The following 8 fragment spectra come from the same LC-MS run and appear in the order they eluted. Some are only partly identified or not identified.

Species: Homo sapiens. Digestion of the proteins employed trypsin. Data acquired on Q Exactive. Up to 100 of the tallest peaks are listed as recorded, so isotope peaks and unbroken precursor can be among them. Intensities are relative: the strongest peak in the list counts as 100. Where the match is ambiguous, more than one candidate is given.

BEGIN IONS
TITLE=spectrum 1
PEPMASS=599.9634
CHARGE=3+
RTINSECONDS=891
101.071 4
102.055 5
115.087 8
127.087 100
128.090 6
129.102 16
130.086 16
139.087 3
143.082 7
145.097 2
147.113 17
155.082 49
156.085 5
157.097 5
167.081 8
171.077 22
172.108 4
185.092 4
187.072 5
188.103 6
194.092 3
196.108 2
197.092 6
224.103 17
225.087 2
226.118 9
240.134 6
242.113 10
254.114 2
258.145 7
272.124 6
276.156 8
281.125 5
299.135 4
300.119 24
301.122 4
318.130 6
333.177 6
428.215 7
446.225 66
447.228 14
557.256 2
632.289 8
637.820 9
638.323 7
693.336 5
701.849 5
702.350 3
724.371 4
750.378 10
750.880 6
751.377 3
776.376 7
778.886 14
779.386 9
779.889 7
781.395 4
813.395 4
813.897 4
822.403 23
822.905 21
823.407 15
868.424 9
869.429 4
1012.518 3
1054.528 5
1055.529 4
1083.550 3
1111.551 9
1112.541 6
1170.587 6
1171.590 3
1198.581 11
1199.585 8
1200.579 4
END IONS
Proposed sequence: not identified

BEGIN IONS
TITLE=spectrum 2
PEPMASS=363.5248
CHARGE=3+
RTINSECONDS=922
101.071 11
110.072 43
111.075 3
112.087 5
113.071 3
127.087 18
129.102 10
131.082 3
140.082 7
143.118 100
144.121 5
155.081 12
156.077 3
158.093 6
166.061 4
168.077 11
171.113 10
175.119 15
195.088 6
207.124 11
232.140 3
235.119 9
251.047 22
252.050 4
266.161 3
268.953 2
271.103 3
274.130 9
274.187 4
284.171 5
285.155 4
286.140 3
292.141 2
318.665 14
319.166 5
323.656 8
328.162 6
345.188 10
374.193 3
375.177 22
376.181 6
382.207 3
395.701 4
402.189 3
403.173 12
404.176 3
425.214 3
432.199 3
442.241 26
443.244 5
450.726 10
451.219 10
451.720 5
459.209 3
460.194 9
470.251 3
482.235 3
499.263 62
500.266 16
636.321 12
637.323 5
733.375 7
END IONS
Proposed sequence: GLQGPHGPP(ox)GR, 75%
Fragment ions: 101.071 [imm(Q)], 110.072 [imm(H)], 111.075 [imm(H) 13C], 112.087 [imm(R-NH3)], 127.087 [GP-CO internal], 143.118 [a2], 144.121 [a2 13C], 155.081 [GP internal], 158.093 [y1-NH3], 171.113 [b2], 175.119 [y1], 195.088 [HG internal], 207.124 [PH-CO internal], 232.140 [y2], 235.119 [PH internal], 292.141 [GPH internal], 318.665 [y6²⁺], 319.166 [y6²⁺ 13C], 328.162 [y3-NH3], 345.188 [y3], 395.701 [y8²⁺], 425.214 [y4-NH3], 442.241 [y4], 443.244 [y4 13C], 451.219 [y9-NH3²⁺], 451.720 [y9-NH3²⁺ 13C], 482.235 [y5-NH3], 499.263 [y5], 500.266 [y5 13C], 636.321 [y6], 637.323 [y6 13C], 733.375 [y7]

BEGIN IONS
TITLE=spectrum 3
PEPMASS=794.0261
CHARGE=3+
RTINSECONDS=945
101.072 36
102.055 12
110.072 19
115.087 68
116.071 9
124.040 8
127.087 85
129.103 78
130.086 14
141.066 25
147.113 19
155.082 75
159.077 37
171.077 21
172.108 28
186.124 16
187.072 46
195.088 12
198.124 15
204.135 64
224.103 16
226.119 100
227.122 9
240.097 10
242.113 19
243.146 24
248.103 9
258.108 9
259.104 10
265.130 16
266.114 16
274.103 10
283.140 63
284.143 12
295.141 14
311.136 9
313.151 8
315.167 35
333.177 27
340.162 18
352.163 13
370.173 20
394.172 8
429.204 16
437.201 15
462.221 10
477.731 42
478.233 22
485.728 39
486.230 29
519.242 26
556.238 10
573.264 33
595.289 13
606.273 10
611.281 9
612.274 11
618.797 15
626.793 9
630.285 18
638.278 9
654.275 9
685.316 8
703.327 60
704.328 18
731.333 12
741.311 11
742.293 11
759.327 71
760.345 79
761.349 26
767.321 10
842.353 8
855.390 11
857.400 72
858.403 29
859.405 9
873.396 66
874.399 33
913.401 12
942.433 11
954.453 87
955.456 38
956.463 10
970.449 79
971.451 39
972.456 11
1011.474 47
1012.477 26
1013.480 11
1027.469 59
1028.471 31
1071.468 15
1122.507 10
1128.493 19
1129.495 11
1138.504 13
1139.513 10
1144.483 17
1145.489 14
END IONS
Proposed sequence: GESGNKGEPGSAGPQGPP(ox)GPSGEEGK, 70%
Fragment ions: 101.072 [imm(Q)], 102.055 [imm(E)], 127.087 [PG-CO internal], 129.103 [y1-H2O], 130.086 [y1-NH3], 147.113 [y1], 155.082 [PG internal], 159.077 [a2], 171.077 [P(ox)G internal], 186.124 [y2-H2O], 187.072 [b2], 198.124 [PQ-CO internal], 204.135 [y2], 224.103 [PGS-H2O internal], 226.119 [PQ internal], 227.122 [PQ internal 13C], 242.113 [PGS internal], 243.146 [NK internal], 259.104 [SGN internal], 274.103 [b3], 283.140 [GPQ internal], 284.143 [GPQ internal 13C], 313.151 [PGSA internal], 315.167 [y3-H2O], 333.177 [y3], 340.162 [GPQG internal], 352.163 [y7²⁺], 370.173 [PGSAG internal], 437.201 [y9²⁺], 462.221 [y4], 485.728 [y10²⁺], 486.230 [y10²⁺ 13C], 519.242 [y5], 556.238 [b6-NH3], 573.264 [b6], 606.273 [y6], 612.274 [b7-H2O], 626.793 [y13²⁺], 630.285 [b7], 685.316 [y7-H2O], 703.327 [y7], 704.328 [y7 13C], 731.333 [a8], 741.311 [b8-H2O], 759.327 [b8], 760.345 [y8], 761.349 [y8 13C], 855.390 [y9-H2O], 873.396 [y9], 874.399 [y9 13C], 913.401 [b10], 970.449 [y10], 971.451 [y10 13C], 972.456 [y10 13C2], 1027.469 [y11], 1028.471 [y11 13C], 1071.468 [b12], 1128.493 [b13], 1129.495 [b13 13C], 1138.504 [y12-NH3], 1139.513 [y12-NH3 13C]

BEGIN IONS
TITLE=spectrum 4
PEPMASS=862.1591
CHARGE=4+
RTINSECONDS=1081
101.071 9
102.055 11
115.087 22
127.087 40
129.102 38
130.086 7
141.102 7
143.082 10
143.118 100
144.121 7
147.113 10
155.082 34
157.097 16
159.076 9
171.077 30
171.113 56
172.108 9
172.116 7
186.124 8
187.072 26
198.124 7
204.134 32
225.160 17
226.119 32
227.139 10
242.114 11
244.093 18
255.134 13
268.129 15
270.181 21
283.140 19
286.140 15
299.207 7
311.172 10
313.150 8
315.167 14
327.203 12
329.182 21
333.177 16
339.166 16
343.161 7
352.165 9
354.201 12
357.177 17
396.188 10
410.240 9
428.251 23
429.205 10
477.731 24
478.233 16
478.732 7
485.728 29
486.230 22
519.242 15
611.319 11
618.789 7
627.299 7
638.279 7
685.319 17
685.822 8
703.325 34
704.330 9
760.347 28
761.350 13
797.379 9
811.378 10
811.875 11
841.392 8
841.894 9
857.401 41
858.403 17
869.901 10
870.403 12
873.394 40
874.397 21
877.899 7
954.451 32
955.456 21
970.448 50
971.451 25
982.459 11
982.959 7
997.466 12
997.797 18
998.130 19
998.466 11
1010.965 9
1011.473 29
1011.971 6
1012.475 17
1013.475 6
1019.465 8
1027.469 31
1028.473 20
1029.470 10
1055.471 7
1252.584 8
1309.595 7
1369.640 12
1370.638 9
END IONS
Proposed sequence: GLVGEP(ox)GPAGSKGESGNKGEPGSAGPQGPP(ox)GPSGEEGK, 35%
Fragment ions: 101.071 [imm(Q)], 102.055 [imm(E)], 127.087 [GP-CO internal], 129.102 [y1-H2O], 130.086 [y1-NH3], 143.082 [P(ox)G-CO internal], 143.118 [a2], 144.121 [a2 13C], 147.113 [y1], 155.082 [GP internal], 157.097 [VG internal], 159.076 [SA internal], 171.077 [P(ox)G internal], 171.113 [b2], 172.116 [b2 13C], 186.124 [y2-H2O], 187.072 [GE internal], 198.124 [PQ-CO internal], 204.134 [y2], 226.119 [PQ internal], 242.114 [PGS internal], 268.129 [P(ox)GP internal], 270.181 [b3], 283.140 [GPQ internal], 286.140 [VGE internal], 299.207 [a4], 313.150 [PAGS internal], 315.167 [y3-H2O], 327.203 [b4], 333.177 [y3], 339.166 [P(ox)GPA internal], 343.161 [y7-H2O²⁺], 352.165 [y7²⁺], 396.188 [QGPP(ox) internal], 485.728 [y10²⁺], 486.230 [y10²⁺ 13C], 519.242 [y5], 685.319 [y7-H2O], 703.325 [y7], 704.330 [y7 13C], 760.347 [y8], 761.350 [y8 13C], 811.378 [y18²⁺], 811.875 [y18²⁺ 13C], 873.394 [y9], 874.397 [y9 13C], 970.448 [y10], 971.451 [y10 13C], 997.466 [y33³⁺], 997.797 [y33³⁺ 13C], 998.130 [y33³⁺ 13C2], 998.466 [y33³⁺ 13C3], 1027.469 [y11], 1028.473 [y11 13C], 1029.470 [y11 13C2], 1252.584 [y13], 1309.595 [y14]

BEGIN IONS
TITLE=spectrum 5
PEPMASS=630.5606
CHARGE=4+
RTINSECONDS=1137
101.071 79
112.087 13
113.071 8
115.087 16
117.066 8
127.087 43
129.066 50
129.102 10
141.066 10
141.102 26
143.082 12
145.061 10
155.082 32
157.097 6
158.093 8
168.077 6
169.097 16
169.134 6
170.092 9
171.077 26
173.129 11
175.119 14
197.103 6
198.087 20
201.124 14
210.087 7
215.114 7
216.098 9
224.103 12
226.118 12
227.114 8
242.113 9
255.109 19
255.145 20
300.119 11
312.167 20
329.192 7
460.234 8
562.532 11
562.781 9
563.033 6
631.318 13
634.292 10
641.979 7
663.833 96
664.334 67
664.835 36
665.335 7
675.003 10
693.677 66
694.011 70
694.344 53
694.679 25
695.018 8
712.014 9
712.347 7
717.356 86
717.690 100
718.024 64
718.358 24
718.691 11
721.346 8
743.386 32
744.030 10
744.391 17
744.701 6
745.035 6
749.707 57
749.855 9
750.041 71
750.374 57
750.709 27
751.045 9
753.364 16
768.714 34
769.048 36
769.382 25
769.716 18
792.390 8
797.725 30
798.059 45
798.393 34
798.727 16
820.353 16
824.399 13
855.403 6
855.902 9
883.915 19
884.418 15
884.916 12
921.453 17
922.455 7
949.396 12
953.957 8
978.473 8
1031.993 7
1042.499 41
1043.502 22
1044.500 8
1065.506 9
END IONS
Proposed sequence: GASGPAGVRGPNGDAGRP(ox)GEP(ox)GLMGPR, 70%
Fragment ions: 101.071 [a2], 112.087 [imm(R-NH3)], 117.066 [SG-CO internal], 127.087 [GP-CO internal], 129.066 [b2], 129.102 [GV-CO internal], 141.102 [PA-CO internal], 143.082 [P(ox)G-CO internal], 145.061 [SG internal], 155.082 [GP internal], 157.097 [GV internal], 158.093 [y1-NH3], 169.097 [PA internal], 171.077 [P(ox)G internal], 175.119 [y1], 198.087 [b3-H2O], 216.098 [b3], 224.103 [SGP-H2O internal], 226.118 [GPA internal], 242.113 [SGP internal], 255.109 [b4-H2O], 255.145 [y2-NH3], 300.119 [P(ox)GE internal], 312.167 [y3-NH3], 329.192 [y3], 460.234 [y4], 663.833 [y13²⁺], 664.334 [y13²⁺ 13C], 664.835 [y13²⁺ 13C2], 665.335 [y13²⁺ 13C3], 693.677 [y21³⁺], 694.011 [y21³⁺ 13C], 694.344 [y21³⁺ 13C2], 694.679 [y21³⁺ 13C3], 717.356 [y22³⁺], 717.690 [y22³⁺ 13C], 718.024 [y22³⁺ 13C2], 718.358 [y22³⁺ 13C3], 721.346 [y14²⁺], 743.386 [y7], 744.391 [y7 13C], 749.707 [y23³⁺], 749.855 [y15²⁺], 750.041 [y23³⁺ 13C], 750.374 [y23³⁺ 13C2], 750.709 [y23³⁺ 13C3], 768.714 [y24³⁺], 769.048 [y24³⁺ 13C], 769.382 [y24³⁺ 13C2], 769.716 [y24³⁺ 13C3], 797.725 [y25³⁺], 798.059 [y25³⁺ 13C], 798.393 [y25³⁺ 13C2], 798.727 [y25³⁺ 13C3], 824.399 [b19²⁺], 855.403 [y17²⁺], 855.902 [y17²⁺ 13C], 883.915 [y18²⁺], 884.418 [y18²⁺ 13C], 884.916 [y18²⁺ 13C2], 1042.499 [y10], 1043.502 [y10 13C], 1044.500 [y10 13C2]

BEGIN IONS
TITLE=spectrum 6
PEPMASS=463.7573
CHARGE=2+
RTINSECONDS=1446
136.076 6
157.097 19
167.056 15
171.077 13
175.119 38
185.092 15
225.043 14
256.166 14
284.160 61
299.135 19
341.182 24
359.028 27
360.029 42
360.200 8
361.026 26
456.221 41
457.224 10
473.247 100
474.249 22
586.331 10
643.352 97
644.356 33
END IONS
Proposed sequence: no reliable match

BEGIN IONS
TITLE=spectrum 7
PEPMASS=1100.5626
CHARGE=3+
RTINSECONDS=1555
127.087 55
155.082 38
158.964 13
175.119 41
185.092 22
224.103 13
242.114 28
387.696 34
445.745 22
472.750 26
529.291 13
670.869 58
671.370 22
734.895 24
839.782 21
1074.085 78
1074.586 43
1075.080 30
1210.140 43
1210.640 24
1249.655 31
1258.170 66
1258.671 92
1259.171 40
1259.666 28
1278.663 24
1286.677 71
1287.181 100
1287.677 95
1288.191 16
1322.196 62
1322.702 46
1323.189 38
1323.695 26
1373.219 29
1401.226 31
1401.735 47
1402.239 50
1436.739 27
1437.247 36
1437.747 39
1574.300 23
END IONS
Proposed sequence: GPSGEAGTAGPP(ox)GTP(ox)GPQGLLGAP(ox)GILGLP(ox)GSRGER, 35%
Fragment ions: 127.087 [a2], 155.082 [b2], 175.119 [y1], 185.092 [PS internal], 224.103 [b3-H2O], 242.114 [b3], 387.696 [y7²⁺], 472.750 [y9²⁺], 529.291 [y10²⁺], 670.869 [y13²⁺], 671.370 [y13²⁺ 13C], 734.895 [y15²⁺], 1074.085 [y22²⁺], 1074.586 [y22²⁺ 13C], 1075.080 [y22²⁺ 13C2], 1249.655 [y26-NH3²⁺], 1258.170 [y26²⁺], 1258.671 [y26²⁺ 13C], 1259.171 [y26²⁺ 13C2], 1259.666 [y26²⁺ 13C3], 1286.677 [y27²⁺], 1287.181 [y27²⁺ 13C], 1287.677 [y27²⁺ 13C2], 1322.196 [y28²⁺], 1322.702 [y28²⁺ 13C], 1401.226 [y30²⁺], 1401.735 [y30²⁺ 13C], 1402.239 [y30²⁺ 13C2], 1436.739 [y31²⁺], 1437.247 [y31²⁺ 13C], 1437.747 [y31²⁺ 13C2]

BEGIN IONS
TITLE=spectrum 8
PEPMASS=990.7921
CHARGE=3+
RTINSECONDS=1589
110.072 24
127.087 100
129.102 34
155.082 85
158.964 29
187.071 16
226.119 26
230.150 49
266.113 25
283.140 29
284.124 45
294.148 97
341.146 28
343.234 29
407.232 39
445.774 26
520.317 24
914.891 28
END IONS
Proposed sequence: GPEGPQGPP(ox)GHQGPP(ox)GPDEC(cam)EILDIIM(ox)K, 25%
Fragment ions: 110.072 [imm(H)], 127.087 [a2], 129.102 [y1-H2O], 155.082 [b2], 187.071 [EG internal], 226.119 [PQ internal], 230.150 [y2-CH4SO], 266.113 [b3-H2O], 283.140 [GPQ internal], 284.124 [b3], 294.148 [y2], 341.146 [b4], 343.234 [y3-CH4SO], 407.232 [y3], 520.317 [y4]